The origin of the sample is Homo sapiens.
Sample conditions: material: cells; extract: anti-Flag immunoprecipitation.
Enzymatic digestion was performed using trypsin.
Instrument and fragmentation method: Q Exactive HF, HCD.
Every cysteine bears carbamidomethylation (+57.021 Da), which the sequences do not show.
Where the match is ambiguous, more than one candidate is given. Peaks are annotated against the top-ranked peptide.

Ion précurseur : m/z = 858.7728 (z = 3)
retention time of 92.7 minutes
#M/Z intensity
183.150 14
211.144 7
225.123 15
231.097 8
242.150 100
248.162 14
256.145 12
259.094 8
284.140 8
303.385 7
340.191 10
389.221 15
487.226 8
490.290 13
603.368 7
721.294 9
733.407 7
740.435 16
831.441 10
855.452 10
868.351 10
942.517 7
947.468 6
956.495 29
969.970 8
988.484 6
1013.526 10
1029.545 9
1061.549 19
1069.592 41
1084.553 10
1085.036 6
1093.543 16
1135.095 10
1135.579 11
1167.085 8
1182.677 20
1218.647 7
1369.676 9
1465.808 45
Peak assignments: y2 at 248.16 | y4 at 490.29 | y5 at 603.37 | y6 at 740.44 | y7 at 855.45 | y8 at 956.50 | y9 at 1069.59 | y10 at 1182.68 | y12 at 1465.81 | y12 2+ at 733.41 | y16 2+ at 988.48 | y18 2+ at 1093.54 | y19 2+ at 1167.09 | b2 at 242.15 | b3 at 389.22 | y18-CH4SO 2+ at 1061.55 | y18-H2O 2+ at 1084.55 | y18-NH3 2+ at 1085.04 | b2-NH3 at 225.12 | int. PI-CO at 183.15 | int. PI at 211.14 | int. ET at 231.10 | int. PW-CO at 256.15 | int. PW at 284.14 | int. PIEM(+15.99) at 487.23 | int. PIEM(+15.99)SM(+15.99) at 721.29
Ranked matches:
1) IQFPIEM(+15.99)SM(+15.99)PWILTDHILETK: 0.99
Molecular formula: C118H184N26O34S2
Calculated monoisotopic mass: 2573.2910 Da
Precursor mass error: +2.2 ppm
Bond coverage: 12 of 20
Neutral mass: 2573.297 Da